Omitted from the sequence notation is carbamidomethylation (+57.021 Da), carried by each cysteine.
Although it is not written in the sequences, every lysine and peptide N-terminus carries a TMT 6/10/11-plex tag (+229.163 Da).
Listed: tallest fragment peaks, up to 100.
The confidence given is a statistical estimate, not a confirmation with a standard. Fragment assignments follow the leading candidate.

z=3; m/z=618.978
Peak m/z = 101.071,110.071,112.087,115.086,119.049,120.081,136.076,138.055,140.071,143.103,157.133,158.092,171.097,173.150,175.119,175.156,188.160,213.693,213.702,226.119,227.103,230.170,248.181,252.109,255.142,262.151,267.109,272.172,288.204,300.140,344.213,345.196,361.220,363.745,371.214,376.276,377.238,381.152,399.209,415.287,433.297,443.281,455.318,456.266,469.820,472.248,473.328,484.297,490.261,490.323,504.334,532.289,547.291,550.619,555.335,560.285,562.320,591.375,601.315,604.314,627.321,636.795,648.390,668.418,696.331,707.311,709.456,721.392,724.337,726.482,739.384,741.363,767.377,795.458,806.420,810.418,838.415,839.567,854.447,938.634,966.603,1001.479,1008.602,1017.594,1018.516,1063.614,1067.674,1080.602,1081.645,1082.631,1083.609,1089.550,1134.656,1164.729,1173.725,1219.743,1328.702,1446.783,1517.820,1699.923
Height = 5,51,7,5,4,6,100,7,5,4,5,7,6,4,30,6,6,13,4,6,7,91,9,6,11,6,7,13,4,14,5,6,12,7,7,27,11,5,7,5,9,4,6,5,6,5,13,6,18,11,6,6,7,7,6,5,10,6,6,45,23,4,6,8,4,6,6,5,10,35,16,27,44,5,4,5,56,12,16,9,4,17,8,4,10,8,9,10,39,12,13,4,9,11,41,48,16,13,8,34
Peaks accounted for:
y1 +R 175.119
y2 +S 262.151
y3 +V 361.220
y4 +E 490.261
y5 +H 627.321
y6 +N 741.363
y7 +L 854.447
b1 +D 345.196
b3 +TT 547.291
b4 +G 604.314
b5 +Y 767.377
b6 +A 838.415
b7 +Y 1001.479
y1-17 158.092
y4-18 472.248
y6-17 724.337
a5 739.384
a6 810.418
internal NHE 381.152
H immonium 110.071
R-17 immonium 112.087
Y immonium 136.076
tag ion 230.170
Top hit: DTTGYAYLNHEVSR
Probability: 99%
Theoretical neutral mass: 1853.9111 Da; Intensity explained: 45%; Bonds covered: 12 of 13; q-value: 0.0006; Taxon: Homo sapiens; Neutral mass: 1853.912 Da; Order not fixed by the main ion series: none

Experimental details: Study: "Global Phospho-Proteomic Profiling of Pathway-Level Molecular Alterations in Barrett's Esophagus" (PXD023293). Source organism: Homo sapiens. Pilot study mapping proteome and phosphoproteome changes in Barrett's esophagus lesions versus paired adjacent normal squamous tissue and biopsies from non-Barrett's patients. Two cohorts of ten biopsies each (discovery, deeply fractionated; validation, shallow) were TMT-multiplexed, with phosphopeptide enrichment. Experimental condition: material: esophageal biopsy; multiplexed: Barrett's esophagus, paired adjacent normal and non-Barrett's control biopsies. Proteolysis was carried out with trypsin. The spectra were recorded on Q Exactive HF-X. Fragment peaks have been charge-reduced to 1+ wherever their charge could be determined.